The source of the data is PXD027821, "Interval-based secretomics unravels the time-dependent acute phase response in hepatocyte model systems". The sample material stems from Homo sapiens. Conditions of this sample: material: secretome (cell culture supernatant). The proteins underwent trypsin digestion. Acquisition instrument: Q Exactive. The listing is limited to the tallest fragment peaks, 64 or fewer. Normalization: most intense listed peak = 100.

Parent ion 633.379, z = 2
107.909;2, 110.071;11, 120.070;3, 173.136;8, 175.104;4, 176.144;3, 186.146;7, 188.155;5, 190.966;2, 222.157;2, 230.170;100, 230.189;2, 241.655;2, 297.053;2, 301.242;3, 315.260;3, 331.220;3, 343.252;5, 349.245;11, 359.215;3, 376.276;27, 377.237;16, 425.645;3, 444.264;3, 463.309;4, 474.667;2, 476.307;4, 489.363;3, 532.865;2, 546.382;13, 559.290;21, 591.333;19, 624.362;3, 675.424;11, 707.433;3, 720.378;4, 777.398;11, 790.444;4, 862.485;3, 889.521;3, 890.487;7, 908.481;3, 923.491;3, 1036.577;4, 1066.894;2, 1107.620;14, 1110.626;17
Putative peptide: (+229.16)-FVDEGIK(+229.16)
Estimated probability: 0.50
Other contenders: (+229.16)-FVDEGLK(+229.16), probability 0.50
The I/L forms fit the peaks equally well.
Peak annotations (best match):
376.28 → y1
489.36 → y2
546.38 → y3
675.42 → y4
790.44 → y5
889.52 → y6
377.24 → b1
476.31 → b2
591.33 → b3
720.38 → b4
777.40 → b5
890.49 → b6
349.25 → a1
862.49 → a6
230.17 → whole tag